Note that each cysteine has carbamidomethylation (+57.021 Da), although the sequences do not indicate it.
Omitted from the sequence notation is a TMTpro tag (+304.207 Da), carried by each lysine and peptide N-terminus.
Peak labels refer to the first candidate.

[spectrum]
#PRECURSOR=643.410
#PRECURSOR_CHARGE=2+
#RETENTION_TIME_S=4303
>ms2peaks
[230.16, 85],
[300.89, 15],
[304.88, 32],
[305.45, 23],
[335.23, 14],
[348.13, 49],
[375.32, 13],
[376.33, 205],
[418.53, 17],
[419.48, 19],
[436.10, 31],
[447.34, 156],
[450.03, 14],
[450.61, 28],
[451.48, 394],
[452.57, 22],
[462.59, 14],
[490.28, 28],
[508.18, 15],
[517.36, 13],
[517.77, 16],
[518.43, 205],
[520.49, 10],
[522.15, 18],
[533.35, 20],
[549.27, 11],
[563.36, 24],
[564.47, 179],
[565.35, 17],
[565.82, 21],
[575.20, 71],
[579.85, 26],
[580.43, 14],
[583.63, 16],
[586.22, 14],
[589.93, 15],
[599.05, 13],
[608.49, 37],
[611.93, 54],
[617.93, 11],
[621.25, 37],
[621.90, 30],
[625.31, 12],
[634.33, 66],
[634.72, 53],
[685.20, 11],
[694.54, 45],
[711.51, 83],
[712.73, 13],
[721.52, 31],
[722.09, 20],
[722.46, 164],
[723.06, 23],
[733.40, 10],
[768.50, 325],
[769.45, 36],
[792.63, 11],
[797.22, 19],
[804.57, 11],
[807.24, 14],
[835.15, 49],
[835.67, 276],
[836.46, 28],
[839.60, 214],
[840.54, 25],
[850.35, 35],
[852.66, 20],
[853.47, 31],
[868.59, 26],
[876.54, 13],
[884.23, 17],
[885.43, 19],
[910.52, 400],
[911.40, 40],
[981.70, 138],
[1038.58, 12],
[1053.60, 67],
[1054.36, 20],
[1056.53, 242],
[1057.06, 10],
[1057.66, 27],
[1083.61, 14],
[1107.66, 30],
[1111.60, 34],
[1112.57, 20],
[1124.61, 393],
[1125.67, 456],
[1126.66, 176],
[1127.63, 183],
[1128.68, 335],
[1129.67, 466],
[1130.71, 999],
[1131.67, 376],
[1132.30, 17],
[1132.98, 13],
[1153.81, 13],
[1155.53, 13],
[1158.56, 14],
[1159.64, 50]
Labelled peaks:
ion	m/z
y_1+	451.48
y_4+	768.50
y_5+	839.60
y_6+	910.52
b_1+	376.33
b_2+	447.34
b_3+	518.43
b_6+	835.67
a_3+	490.28
y_1+ M+1	452.57
y_4+ M+1	769.45
y_5+ M+1	840.54
y_6+ M+1	911.40
Suggested sequence: AAAFVAK
Posterior probability: 95%
Modified residues: only the fixed ones | Calculated mass: 1284.8051 Da | Explained intensity: 28% | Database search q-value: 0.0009

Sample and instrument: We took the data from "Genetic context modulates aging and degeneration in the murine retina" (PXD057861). The sample is from Mus musculus. Sample conditions: material: retina; mixed conditions: nine mouse strains at 4, 12 and 18 months, both sexes, plus pooled carrier channel. Proteins were digested with trypsin. Tandem mass spectra were obtained on Orbitrap Eclipse by means of CID fragmentation. MS2 resolution: low (0.5 m/z tolerance).